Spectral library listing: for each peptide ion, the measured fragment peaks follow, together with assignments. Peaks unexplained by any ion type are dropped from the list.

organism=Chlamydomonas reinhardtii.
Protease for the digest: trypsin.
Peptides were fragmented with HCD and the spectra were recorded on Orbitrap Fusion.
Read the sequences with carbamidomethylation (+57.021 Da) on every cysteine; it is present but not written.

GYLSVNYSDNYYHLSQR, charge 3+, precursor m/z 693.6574
<pre>
136.0757 = 512 [imm(Y)]
159.1127 = 141 [int(SV-CO)]
175.1187 = 135 [y1]
187.1078 = 79 [int(SV)]
193.0971 = 999 [a2]
201.1230 = 82 [int(LS)]
214.1183 = 73 [int(VN)]
221.0918 = 378 [b2]
250.1182 = 187 [int(NY-CO)]
278.1136 = 99 [int(NY)]
301.1499 = 97 [int(SVN)]
334.1758 = 125 [b3]
390.2092 = 371 [y3]
403.1975 = 95 [b4-H2O]
502.2664 = 74 [b5-H2O]
503.2932 = 303 [y4]
640.3527 = 365 [y5]
641.7938 = 333 [y10^2]
687.9873 = 78 [parent-NH3^3]
723.3257 = 235 [y11^2]
723.8279 = 290 [y11^2 M+1]
771.8338 = 169 [y12-NH3^2]
780.3474 = 514 [y12^2]
803.4160 = 171 [y6]
829.8816 = 369 [y13^2]
873.3964 = 411 [y14^2]
929.9387 = 150 [y15^2]
930.4388 = 205 [y15^2 M+1]
966.4791 = 64 [y7]
1080.5204 = 112 [y8]
1195.5485 = 117 [y9]
1282.5801 = 261 [y10]
</pre>
Estimated probability: 0.99

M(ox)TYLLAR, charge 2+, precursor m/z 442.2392
<pre>
136.0757 = 277 [imm(Y)]
175.1189 = 263 [y1]
229.1287 = 164 [y2-NH3]
246.1560 = 206 [y2]
359.2399 = 263 [y3]
472.3242 = 999 [y4]
635.3871 = 589 [y5]
736.4346 = 373 [y6]
</pre>
Estimated probability: 0.99

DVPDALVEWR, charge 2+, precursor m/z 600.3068
<pre>
175.1188 = 139 [y1]
187.1076 = 365 [a2]
215.1022 = 65 [b2]
284.1236 = 193 [int(PDA)]
361.1978 = 157 [y2]
397.2077 = 153 [int(PDAL)]
490.2404 = 126 [y3]
493.2582 = 999 [y8^2]
589.3087 = 292 [y4]
702.3921 = 213 [y5]
773.4289 = 465 [y6]
888.4561 = 371 [y7]
985.5090 = 514 [y8]
</pre>
Estimated probability: 0.99

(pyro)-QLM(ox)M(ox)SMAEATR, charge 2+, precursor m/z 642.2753
<pre>
175.1189 = 552 [y1]
347.2034 = 429 [y3]
372.1582 = 999 [b3]
476.2468 = 272 [y4]
530.2160 = 309 [y9^2]
547.2828 = 553 [y5]
588.2155 = 129 [b5-H2O]
610.2794 = 180 [parent-CH4SO^2]
678.3241 = 370 [y6]
747.3470 = 169 [y7-H2O]
765.3574 = 616 [y7]
848.3928 = 288 [y8-CH4SO]
912.3918 = 300 [y8]
</pre>
Estimated probability: 0.99

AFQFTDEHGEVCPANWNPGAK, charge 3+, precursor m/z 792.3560
<pre>
120.0808 = 573 [imm(F)]
133.0430 = 202 [imm(C(cam))]
147.1126 = 63 [y1]
159.0915 = 63 [imm(W)]
191.1178 = 784 [a2]
219.1125 = 275 [b2]
275.1709 = 62 [y3]
276.1338 = 179 [int(FQ)]
283.1397 = 150 [int(PAN)]
301.1282 = 70 [int(NW)]
347.1707 = 241 [b3]
372.2234 = 999 [y4]
477.7427 = 511 [y9^2]
486.2663 = 151 [y5]
494.2381 = 73 [b4]
557.7579 = 173 [y10^2]
583.2612 = 85 [int(PANWN)]
672.3450 = 179 [y6]
768.8539 = 70 [y14^2]
786.3497 = 67 [parent-H2O^3]
786.3883 = 330 [y7]
857.4248 = 154 [y8]
890.8878 = 66 [y16^2]
937.4508 = 90 [y9-NH3]
941.4133 = 245 [y17^2]
954.4788 = 917 [y9]
1005.9370 = 105 [y18-H2O^2]
1014.9471 = 528 [y18^2]
1069.9685 = 86 [y19-H2O^2]
1078.9767 = 334 [y19^2]
1114.5071 = 154 [y10]
1162.4792 = 124 [b10]
1261.5459 = 188 [b11]
</pre>
Estimated probability: 0.99